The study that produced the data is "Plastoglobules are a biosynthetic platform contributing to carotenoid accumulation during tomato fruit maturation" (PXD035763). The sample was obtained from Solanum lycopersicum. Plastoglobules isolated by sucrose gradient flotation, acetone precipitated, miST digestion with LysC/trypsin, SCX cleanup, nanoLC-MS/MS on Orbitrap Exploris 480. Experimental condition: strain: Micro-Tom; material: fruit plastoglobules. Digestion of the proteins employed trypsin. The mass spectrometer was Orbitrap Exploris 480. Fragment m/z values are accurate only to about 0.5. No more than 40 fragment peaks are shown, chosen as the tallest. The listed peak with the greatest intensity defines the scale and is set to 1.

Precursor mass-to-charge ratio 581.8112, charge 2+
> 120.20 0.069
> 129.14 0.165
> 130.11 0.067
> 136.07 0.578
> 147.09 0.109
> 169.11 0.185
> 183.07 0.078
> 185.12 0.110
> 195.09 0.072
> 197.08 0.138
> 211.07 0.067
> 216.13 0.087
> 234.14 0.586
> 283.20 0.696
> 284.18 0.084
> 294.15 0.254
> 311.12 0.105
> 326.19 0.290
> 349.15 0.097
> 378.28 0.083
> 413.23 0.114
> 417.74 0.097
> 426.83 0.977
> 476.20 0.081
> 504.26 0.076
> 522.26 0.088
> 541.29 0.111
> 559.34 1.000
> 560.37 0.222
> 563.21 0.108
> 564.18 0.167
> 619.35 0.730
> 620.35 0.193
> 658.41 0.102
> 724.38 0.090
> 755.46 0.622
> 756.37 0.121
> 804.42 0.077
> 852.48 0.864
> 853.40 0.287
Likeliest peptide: FYPPVPIDSK [firm]
Modified residues: none | Elemental formula: C57H83N11O15 | Mass error: +0.7 ppm | Share of listed intensity explained: 71% | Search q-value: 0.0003 | Protein: Cytochrome P450-dependent fatty acid hydroxylase (LOC101249297, A0A3Q7I6C6) | Species: Solanum lycopersicum | Observed mass: 1161.608 Da | Stretches of unproven order: F1-Y2, P6-I7
What each peak is:
147.09: y1
234.14: y2
349.15: y3
559.34: y5
658.41: y6
755.46: y7
378.28: y7 2+
852.48: y8
426.83: y8 2+
311.12: b2
129.14: y1-H2O
216.13: y2-H2O
541.29: y5-H2O
417.74: y8-H2O 2+
294.15: b2-NH3
283.20: a2
136.07: immonium Y
560.37: y5 isotope
756.37: y7 isotope
853.40: y8 isotope